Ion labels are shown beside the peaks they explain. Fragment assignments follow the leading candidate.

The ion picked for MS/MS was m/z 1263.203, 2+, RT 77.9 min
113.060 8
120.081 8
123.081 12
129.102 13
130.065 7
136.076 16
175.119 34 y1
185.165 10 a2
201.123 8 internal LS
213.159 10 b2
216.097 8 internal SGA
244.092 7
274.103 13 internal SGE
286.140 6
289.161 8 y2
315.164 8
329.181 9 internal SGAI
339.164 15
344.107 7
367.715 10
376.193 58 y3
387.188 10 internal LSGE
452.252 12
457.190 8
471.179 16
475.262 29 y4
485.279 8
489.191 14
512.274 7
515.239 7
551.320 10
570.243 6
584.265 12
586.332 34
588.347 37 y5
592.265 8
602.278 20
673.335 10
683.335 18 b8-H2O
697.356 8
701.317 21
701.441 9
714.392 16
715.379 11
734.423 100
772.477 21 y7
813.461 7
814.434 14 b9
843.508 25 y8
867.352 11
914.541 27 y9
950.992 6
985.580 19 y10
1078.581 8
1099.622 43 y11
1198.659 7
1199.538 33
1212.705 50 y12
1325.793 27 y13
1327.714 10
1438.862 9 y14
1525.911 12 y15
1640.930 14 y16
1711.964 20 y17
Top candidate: VLSGESGAIADSLILNAAAALLVSNR [firm]
PTMs: none
Calculated monoisotopic mass: 2524.3861 Da
Bonds covered: 17 of 25
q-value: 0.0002
Order not shown by the fragments: V1-L2, S3-I9, A20-L21

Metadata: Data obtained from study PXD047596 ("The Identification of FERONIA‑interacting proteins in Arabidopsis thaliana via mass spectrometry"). The biological source of the sample is Arabidopsis thaliana. Digested with trypsin. Instrument and fragmentation method: Q Exactive HF-X, HCD.